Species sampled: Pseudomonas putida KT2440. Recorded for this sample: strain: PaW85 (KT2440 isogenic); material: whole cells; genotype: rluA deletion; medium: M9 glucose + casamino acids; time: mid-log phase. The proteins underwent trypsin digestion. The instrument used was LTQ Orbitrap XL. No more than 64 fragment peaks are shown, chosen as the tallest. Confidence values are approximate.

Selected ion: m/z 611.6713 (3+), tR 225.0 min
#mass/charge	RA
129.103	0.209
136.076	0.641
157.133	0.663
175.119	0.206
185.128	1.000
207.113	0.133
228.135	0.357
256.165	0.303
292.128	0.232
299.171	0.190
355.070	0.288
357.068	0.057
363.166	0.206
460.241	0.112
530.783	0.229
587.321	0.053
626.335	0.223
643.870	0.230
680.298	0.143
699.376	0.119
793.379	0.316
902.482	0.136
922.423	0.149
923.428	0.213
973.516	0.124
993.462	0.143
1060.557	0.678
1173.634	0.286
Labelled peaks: 185.128 b2, 1060.557 y9, 157.133 a2, 136.076 Imm-Y, 228.135 int IN, 256.165 b3, 1173.634 y10, 292.128 int YQ, 530.783 y9 2+, 626.335 y5, 363.166 int AYQ, 175.119 y1, 902.482 y7, 973.516 y8, 699.376 y12-NH3 2+, 587.321 y10 2+
Match: LAAYQLLSAYINHSIR
Conf.: 0.99
Modified residues: none
Elemental formula: C84H133N23O23
Calculated monoisotopic mass: 1831.9945 Da
Share of listed intensity explained: 71%
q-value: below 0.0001
From protein: Phospholipid/glycerol acyltransferase domain-containing protein (PP_0756, Q88PU2)
Protein's organism: Pseudomonas putida
Precursor neutral mass: 1831.992 Da
Stretches of unproven order: L1-A2, Y4-L6, Y10-I11, N12-I15